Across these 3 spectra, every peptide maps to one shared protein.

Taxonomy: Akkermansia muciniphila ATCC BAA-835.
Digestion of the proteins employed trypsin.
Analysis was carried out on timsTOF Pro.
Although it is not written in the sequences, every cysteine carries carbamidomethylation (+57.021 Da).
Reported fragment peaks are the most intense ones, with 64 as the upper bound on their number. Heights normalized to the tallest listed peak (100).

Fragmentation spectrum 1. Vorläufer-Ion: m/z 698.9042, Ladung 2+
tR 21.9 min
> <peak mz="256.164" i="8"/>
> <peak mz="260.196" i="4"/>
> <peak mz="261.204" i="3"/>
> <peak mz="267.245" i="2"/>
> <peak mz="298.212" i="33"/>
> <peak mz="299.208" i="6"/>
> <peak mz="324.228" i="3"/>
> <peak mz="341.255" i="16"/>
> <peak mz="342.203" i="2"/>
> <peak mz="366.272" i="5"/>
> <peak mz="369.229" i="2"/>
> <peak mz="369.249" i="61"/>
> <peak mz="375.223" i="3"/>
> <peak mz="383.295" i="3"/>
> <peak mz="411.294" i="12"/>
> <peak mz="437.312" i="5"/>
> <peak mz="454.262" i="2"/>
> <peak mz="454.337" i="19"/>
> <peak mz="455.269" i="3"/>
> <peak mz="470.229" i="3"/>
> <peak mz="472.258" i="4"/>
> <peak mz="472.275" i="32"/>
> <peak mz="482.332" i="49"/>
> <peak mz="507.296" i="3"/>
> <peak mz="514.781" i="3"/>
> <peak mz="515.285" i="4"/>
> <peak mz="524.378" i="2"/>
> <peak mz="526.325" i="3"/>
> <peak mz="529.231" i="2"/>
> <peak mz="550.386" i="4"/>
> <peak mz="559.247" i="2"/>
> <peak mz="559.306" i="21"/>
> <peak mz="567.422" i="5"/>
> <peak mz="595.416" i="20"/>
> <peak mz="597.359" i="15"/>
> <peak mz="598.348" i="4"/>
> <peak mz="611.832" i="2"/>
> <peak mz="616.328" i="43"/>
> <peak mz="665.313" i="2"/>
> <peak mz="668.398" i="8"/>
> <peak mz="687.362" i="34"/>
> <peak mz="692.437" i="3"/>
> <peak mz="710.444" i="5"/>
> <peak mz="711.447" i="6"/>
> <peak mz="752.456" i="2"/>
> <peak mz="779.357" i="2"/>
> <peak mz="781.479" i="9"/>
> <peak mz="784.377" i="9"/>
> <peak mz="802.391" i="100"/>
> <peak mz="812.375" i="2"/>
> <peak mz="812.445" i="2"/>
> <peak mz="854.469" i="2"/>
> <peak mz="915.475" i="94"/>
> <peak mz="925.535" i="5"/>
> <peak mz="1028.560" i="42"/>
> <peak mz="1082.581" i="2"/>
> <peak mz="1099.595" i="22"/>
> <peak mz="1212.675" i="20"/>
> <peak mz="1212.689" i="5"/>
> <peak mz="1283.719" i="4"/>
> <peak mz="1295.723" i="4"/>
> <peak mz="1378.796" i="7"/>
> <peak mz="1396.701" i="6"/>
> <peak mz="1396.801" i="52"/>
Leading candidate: IALALLDAGSPDLK [0.99]
Annotation:
> <peak mz="256.164" i="8"/> ALA internal
> <peak mz="260.196" i="4"/> y2
> <peak mz="261.204" i="3"/> unknown
> <peak mz="267.245" i="2"/> unknown
> <peak mz="298.212" i="33"/> b3
> <peak mz="299.208" i="6"/> unknown
> <peak mz="324.228" i="3"/> unknown
> <peak mz="341.255" i="16"/> a4
> <peak mz="342.203" i="2"/> LLD internal
> <peak mz="366.272" i="5"/> unknown
> <peak mz="369.229" i="2"/> unknown
> <peak mz="369.249" i="61"/> b4
> <peak mz="375.223" i="3"/> y3
> <peak mz="383.295" i="3"/> unknown
> <peak mz="411.294" i="12"/> LALL internal
> <peak mz="437.312" i="5"/> unknown
> <peak mz="454.262" i="2"/> y4-H2O
> <peak mz="454.337" i="19"/> a5
> <peak mz="455.269" i="3"/> unknown
> <peak mz="470.229" i="3"/> unknown
> <peak mz="472.258" i="4"/> unknown
> <peak mz="472.275" i="32"/> y4
> <peak mz="482.332" i="49"/> b5
> <peak mz="507.296" i="3"/> unknown
> <peak mz="514.781" i="3"/> y10(2+)
> <peak mz="515.285" i="4"/> unknown
> <peak mz="524.378" i="2"/> unknown
> <peak mz="526.325" i="3"/> unknown
> <peak mz="529.231" i="2"/> unknown
> <peak mz="550.386" i="4"/> unknown
> <peak mz="559.247" i="2"/> unknown
> <peak mz="559.306" i="21"/> y5
> <peak mz="567.422" i="5"/> a6
> <peak mz="595.416" i="20"/> b6
> <peak mz="597.359" i="15"/> unknown
> <peak mz="598.348" i="4"/> unknown
> <peak mz="611.832" i="2"/> unknown
> <peak mz="616.328" i="43"/> y6
> <peak mz="665.313" i="2"/> unknown
> <peak mz="668.398" i="8"/> unknown
> <peak mz="687.362" i="34"/> y7
> <peak mz="692.437" i="3"/> b7-H2O
> <peak mz="710.444" i="5"/> b7
> <peak mz="711.447" i="6"/> unknown
> <peak mz="752.456" i="2"/> unknown
> <peak mz="779.357" i="2"/> unknown
> <peak mz="781.479" i="9"/> b8
> <peak mz="784.377" i="9"/> y8-H2O
> <peak mz="802.391" i="100"/> y8
> <peak mz="812.375" i="2"/> unknown
> <peak mz="812.445" i="2"/> unknown
> <peak mz="854.469" i="2"/> unknown
> <peak mz="915.475" i="94"/> y9
> <peak mz="925.535" i="5"/> b10
> <peak mz="1028.560" i="42"/> y10
> <peak mz="1082.581" i="2"/> unknown
> <peak mz="1099.595" i="22"/> y11
> <peak mz="1212.675" i="20"/> unknown
> <peak mz="1212.689" i="5"/> y12
> <peak mz="1283.719" i="4"/> y13
> <peak mz="1295.723" i="4"/> unknown
> <peak mz="1378.796" i="7"/> unknown
> <peak mz="1396.701" i="6"/> unknown
> <peak mz="1396.801" i="52"/> precursor

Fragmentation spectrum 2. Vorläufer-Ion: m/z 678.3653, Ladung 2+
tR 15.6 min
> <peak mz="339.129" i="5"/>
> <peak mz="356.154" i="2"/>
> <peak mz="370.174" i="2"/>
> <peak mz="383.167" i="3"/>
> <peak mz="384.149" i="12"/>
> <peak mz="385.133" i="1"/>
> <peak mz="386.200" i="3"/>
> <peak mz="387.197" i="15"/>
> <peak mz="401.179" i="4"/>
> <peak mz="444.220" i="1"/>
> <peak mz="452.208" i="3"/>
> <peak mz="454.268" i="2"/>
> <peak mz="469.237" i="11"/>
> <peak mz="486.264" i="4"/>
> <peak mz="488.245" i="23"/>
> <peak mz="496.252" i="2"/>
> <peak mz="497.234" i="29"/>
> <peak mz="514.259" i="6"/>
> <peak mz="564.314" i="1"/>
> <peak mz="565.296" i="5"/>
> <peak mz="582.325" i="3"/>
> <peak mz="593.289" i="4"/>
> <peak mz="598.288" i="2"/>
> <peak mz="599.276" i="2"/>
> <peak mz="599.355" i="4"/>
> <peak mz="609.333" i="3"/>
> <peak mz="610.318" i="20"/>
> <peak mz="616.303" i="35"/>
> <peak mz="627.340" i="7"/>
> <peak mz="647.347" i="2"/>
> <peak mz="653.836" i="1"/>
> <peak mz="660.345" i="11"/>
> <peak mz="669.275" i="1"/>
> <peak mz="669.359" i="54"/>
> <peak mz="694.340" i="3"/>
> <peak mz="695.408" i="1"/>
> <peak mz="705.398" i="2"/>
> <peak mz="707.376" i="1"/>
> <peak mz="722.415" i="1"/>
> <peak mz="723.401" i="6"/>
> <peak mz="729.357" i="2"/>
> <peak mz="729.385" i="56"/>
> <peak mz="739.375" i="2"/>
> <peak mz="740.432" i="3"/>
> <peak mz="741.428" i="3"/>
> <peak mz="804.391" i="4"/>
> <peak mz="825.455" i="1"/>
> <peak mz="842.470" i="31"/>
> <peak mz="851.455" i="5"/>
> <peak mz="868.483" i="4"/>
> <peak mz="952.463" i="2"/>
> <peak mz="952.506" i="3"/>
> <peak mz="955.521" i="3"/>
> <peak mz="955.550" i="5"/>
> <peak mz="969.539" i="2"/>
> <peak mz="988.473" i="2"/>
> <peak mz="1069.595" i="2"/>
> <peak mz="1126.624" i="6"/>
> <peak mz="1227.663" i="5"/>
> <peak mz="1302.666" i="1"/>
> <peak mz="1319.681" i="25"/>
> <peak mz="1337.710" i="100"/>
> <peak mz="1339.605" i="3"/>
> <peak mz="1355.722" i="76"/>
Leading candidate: QTGNLLLQTPDR [0.99]
Annotation:
> <peak mz="339.129" i="5"/> unknown
> <peak mz="356.154" i="2"/> unknown
> <peak mz="370.174" i="2"/> y3-NH3
> <peak mz="383.167" i="3"/> b4-H2O
> <peak mz="384.149" i="12"/> b4-NH3
> <peak mz="385.133" i="1"/> unknown
> <peak mz="386.200" i="3"/> TGNL internal
> <peak mz="387.197" i="15"/> y3
> <peak mz="401.179" i="4"/> b4
> <peak mz="444.220" i="1"/> unknown
> <peak mz="452.208" i="3"/> unknown
> <peak mz="454.268" i="2"/> unknown
> <peak mz="469.237" i="11"/> unknown
> <peak mz="486.264" i="4"/> a5
> <peak mz="488.245" i="23"/> y4
> <peak mz="496.252" i="2"/> b5-H2O
> <peak mz="497.234" i="29"/> b5-NH3
> <peak mz="514.259" i="6"/> b5
> <peak mz="564.314" i="1"/> unknown
> <peak mz="565.296" i="5"/> unknown
> <peak mz="582.325" i="3"/> unknown
> <peak mz="593.289" i="4"/> unknown
> <peak mz="598.288" i="2"/> y5-H2O
> <peak mz="599.276" i="2"/> y5-NH3
> <peak mz="599.355" i="4"/> unknown
> <peak mz="609.333" i="3"/> b6-H2O
> <peak mz="610.318" i="20"/> b6-NH3
> <peak mz="616.303" i="35"/> y5
> <peak mz="627.340" i="7"/> b6
> <peak mz="647.347" i="2"/> unknown
> <peak mz="653.836" i="1"/> unknown
> <peak mz="660.345" i="11"/> unknown
> <peak mz="669.275" i="1"/> unknown
> <peak mz="669.359" i="54"/> precursor-H2O(2+)
> <peak mz="694.340" i="3"/> unknown
> <peak mz="695.408" i="1"/> unknown
> <peak mz="705.398" i="2"/> unknown
> <peak mz="707.376" i="1"/> unknown
> <peak mz="722.415" i="1"/> b7-H2O
> <peak mz="723.401" i="6"/> b7-NH3
> <peak mz="729.357" i="2"/> unknown
> <peak mz="729.385" i="56"/> y6
> <peak mz="739.375" i="2"/> unknown
> <peak mz="740.432" i="3"/> b7
> <peak mz="741.428" i="3"/> unknown
> <peak mz="804.391" i="4"/> unknown
> <peak mz="825.455" i="1"/> y7-NH3
> <peak mz="842.470" i="31"/> y7
> <peak mz="851.455" i="5"/> b8-NH3
> <peak mz="868.483" i="4"/> b8
> <peak mz="952.463" i="2"/> unknown
> <peak mz="952.506" i="3"/> b9-NH3
> <peak mz="955.521" i="3"/> unknown
> <peak mz="955.550" i="5"/> y8
> <peak mz="969.539" i="2"/> b9
> <peak mz="988.473" i="2"/> unknown
> <peak mz="1069.595" i="2"/> y9
> <peak mz="1126.624" i="6"/> y10
> <peak mz="1227.663" i="5"/> y11
> <peak mz="1302.666" i="1"/> unknown
> <peak mz="1319.681" i="25"/> unknown
> <peak mz="1337.710" i="100"/> unknown
> <peak mz="1339.605" i="3"/> unknown
> <peak mz="1355.722" i="76"/> precursor

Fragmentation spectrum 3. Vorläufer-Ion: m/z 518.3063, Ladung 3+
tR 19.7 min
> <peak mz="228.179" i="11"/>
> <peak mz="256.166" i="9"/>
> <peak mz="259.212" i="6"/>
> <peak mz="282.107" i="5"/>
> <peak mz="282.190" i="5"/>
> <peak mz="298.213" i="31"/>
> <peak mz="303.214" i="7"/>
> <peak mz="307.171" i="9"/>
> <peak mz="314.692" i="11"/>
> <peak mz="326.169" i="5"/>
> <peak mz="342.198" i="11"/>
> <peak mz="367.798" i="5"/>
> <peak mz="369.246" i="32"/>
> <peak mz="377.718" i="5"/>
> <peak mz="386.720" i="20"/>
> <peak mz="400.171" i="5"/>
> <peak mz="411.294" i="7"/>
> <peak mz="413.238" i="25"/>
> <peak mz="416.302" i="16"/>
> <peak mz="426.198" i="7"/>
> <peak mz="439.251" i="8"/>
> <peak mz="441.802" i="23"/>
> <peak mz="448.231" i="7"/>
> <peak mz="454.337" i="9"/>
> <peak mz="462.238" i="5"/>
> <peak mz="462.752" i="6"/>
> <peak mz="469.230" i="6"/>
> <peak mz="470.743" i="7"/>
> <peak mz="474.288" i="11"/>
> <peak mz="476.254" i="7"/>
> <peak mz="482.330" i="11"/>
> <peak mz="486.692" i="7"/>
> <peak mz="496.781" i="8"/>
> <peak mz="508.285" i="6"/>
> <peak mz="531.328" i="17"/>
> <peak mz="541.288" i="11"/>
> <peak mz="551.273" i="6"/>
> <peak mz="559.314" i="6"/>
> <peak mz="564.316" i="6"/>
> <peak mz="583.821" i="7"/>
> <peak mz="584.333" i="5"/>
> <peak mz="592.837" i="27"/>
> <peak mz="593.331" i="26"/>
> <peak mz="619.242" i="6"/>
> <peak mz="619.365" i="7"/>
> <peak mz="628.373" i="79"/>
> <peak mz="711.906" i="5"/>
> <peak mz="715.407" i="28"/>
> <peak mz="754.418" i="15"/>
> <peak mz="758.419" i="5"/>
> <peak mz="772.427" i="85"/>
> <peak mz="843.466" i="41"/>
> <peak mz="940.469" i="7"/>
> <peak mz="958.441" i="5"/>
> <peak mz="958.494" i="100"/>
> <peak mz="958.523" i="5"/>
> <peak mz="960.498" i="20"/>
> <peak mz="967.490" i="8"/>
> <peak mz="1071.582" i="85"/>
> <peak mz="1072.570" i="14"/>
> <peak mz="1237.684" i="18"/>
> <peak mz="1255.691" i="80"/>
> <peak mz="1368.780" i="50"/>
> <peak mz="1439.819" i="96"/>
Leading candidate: IALALLDAGSPDLKR [0.99]
Annotation:
> <peak mz="228.179" i="11"/> unknown
> <peak mz="256.166" i="9"/> ALA internal
> <peak mz="259.212" i="6"/> unknown
> <peak mz="282.107" i="5"/> unknown
> <peak mz="282.190" i="5"/> unknown
> <peak mz="298.213" i="31"/> b3
> <peak mz="303.214" i="7"/> y2
> <peak mz="307.171" i="9"/> unknown
> <peak mz="314.692" i="11"/> y5(2+)
> <peak mz="326.169" i="5"/> PDL internal
> <peak mz="342.198" i="11"/> unknown
> <peak mz="367.798" i="5"/> unknown
> <peak mz="369.246" i="32"/> b4
> <peak mz="377.718" i="5"/> y7-H2O(2+)
> <peak mz="386.720" i="20"/> y7(2+)
> <peak mz="400.171" i="5"/> unknown
> <peak mz="411.294" i="7"/> LALL internal
> <peak mz="413.238" i="25"/> y8-H2O(2+)
> <peak mz="416.302" i="16"/> y3
> <peak mz="426.198" i="7"/> unknown
> <peak mz="439.251" i="8"/> unknown
> <peak mz="441.802" i="23"/> unknown
> <peak mz="448.231" i="7"/> unknown
> <peak mz="454.337" i="9"/> a5
> <peak mz="462.238" i="5"/> unknown
> <peak mz="462.752" i="6"/> unknown
> <peak mz="469.230" i="6"/> unknown
> <peak mz="470.743" i="7"/> y9-H2O(2+)
> <peak mz="474.288" i="11"/> unknown
> <peak mz="476.254" i="7"/> unknown
> <peak mz="482.330" i="11"/> b5
> <peak mz="486.692" i="7"/> unknown
> <peak mz="496.781" i="8"/> unknown
> <peak mz="508.285" i="6"/> unknown
> <peak mz="531.328" i="17"/> y4
> <peak mz="541.288" i="11"/> unknown
> <peak mz="551.273" i="6"/> unknown
> <peak mz="559.314" i="6"/> unknown
> <peak mz="564.316" i="6"/> unknown
> <peak mz="583.821" i="7"/> y11-H2O(2+)
> <peak mz="584.333" i="5"/> y11-NH3(2+)
> <peak mz="592.837" i="27"/> y11(2+)
> <peak mz="593.331" i="26"/> unknown
> <peak mz="619.242" i="6"/> unknown
> <peak mz="619.365" i="7"/> unknown
> <peak mz="628.373" i="79"/> y5
> <peak mz="711.906" i="5"/> y14-NH3(2+)
> <peak mz="715.407" i="28"/> y6
> <peak mz="754.418" i="15"/> y7-H2O
> <peak mz="758.419" i="5"/> unknown
> <peak mz="772.427" i="85"/> y7
> <peak mz="843.466" i="41"/> y8
> <peak mz="940.469" i="7"/> y9-H2O
> <peak mz="958.441" i="5"/> unknown
> <peak mz="958.494" i="100"/> y9
> <peak mz="958.523" i="5"/> unknown
> <peak mz="960.498" i="20"/> unknown
> <peak mz="967.490" i="8"/> unknown
> <peak mz="1071.582" i="85"/> y10
> <peak mz="1072.570" i="14"/> unknown
> <peak mz="1237.684" i="18"/> y12-H2O
> <peak mz="1255.691" i="80"/> y12
> <peak mz="1368.780" i="50"/> y13
> <peak mz="1439.819" i="96"/> y14

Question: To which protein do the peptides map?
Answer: Ankyrin (Amuc_0418, B2UNE4).

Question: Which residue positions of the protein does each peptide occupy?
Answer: QTGNLLLQTPDR (87-98), IALALLDAGSPDLK (201-214), IALALLDAGSPDLKR (201-215).

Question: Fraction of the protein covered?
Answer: Of the 352 residues in the protein, the peptides cover 27, or 8%.